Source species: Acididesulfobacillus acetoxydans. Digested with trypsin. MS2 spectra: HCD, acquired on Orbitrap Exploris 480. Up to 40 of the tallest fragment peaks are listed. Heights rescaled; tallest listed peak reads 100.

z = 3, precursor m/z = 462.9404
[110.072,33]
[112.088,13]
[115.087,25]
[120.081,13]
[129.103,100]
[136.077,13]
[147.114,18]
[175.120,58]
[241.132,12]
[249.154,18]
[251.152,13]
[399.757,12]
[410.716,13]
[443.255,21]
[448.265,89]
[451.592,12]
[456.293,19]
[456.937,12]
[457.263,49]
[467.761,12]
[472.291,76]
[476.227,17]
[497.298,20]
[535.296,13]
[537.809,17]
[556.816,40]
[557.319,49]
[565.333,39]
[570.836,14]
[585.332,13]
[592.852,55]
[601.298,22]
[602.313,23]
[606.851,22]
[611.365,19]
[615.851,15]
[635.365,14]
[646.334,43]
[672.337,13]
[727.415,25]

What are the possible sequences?
1. TRW(+31.99)LGIRPTVR	strong

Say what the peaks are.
[(112.09, "Imm-R-17"), (175.12, "y1"), (241.13, "b2-17"), (399.76, "y7^2"), (456.29, "y8^2"), (456.94, "precursor-18^3"), (457.26, "precursor-17^3"), (472.29, "y4"), (476.23, "b3"), (556.82, "y9-17^2"), (557.32, "b9^2"), (565.33, "y9^2"), (606.85, "b10^2"), (611.37, "y5-17"), (646.33, "b5")]

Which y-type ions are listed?
y1, y4, y7, y8 and y9.